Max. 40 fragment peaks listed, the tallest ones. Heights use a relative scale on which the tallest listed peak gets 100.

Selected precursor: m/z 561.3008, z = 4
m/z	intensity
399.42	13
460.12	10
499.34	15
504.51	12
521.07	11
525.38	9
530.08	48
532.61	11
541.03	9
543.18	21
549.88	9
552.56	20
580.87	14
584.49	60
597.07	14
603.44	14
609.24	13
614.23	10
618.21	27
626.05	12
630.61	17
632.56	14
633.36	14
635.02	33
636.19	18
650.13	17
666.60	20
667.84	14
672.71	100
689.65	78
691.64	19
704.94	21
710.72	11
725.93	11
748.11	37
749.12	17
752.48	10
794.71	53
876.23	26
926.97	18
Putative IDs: {"INYTYPINAEIADKYGIRK": "high"}
Elemental formula: C103H160N26O30
Explained intensity: 49%
Bond coverage: 9 of 18
Protein's organism: Mesomycoplasma hyopneumoniae
Peak annotations: 460.12 y12+++ | 530.08 y14+++ | 532.61 y9++ | 584.49 y15+++ | 597.07 y10++ | 632.56 y11++ | 672.71 y17+++ | 689.65 y12++ | 752.48 b6 | 794.71 y14++ | 876.23 y15++ | 926.97 y16++

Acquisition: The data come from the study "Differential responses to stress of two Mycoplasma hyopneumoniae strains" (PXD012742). Organisms in this study: Mesomycoplasma hyopneumoniae J and Mesomycoplasma hyopneumoniae 7448. The study compares proteome responses to heat and oxidative stress between a pathogenic (7448) and a non-pathogenic (J) strain of Mycoplasma hyopneumoniae. Cultures of each strain were grown under control or stress conditions, with biological replicates each analysed twice by LC-MS/MS. Protein extracts TCA-acetone precipitated, urea solubilised, reduced, alkylated, trypsin digested, HLB desalted; nanoLC on PepMap C18 with Orbitrap Elite data-dependent top-15 MS/MS, two technical replicates per biological replicate. Conditions of this sample: strain: 7448; treatment: control (no stress). The peptides come from proteins digested with trypsin. Acquisition details: instrument LTQ Orbitrap Elite, fragmentation CID. Low-resolution MS/MS; allow 0.5 m/z on fragment masses.